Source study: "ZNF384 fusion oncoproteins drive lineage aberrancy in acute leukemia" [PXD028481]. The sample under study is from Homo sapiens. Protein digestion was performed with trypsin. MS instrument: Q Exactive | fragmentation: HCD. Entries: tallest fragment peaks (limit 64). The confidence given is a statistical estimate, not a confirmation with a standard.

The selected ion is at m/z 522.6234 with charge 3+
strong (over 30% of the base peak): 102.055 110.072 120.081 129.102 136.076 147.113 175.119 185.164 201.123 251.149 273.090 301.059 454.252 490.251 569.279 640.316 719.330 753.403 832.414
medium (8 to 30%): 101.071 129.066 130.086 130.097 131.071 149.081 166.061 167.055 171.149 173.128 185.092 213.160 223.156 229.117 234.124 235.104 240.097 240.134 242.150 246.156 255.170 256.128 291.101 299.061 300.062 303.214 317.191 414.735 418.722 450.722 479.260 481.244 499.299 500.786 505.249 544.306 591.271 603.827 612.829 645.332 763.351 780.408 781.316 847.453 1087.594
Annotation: imm. E 102.055, imm. H 110.072, y1-H2O 129.102, y1-NH3 130.086, y1 147.113, a2 201.123, b2 229.117, b4(2+) 240.134, b4 479.260, y9(2+) 544.306, y10-H2O(2+) 603.827, y10(2+) 612.829, b6-H2O 645.332, y9 1087.594
Peptide: DLLHPSLEEEKKK
Chance of being right: 90%
Modifications: none; Precursor mass error: +1.5 ppm; Matched intensity: 28%; Cleavages seen: 4 of 12; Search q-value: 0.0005; Protein's organism: Homo sapiens; Measured neutral mass: 1564.848 Da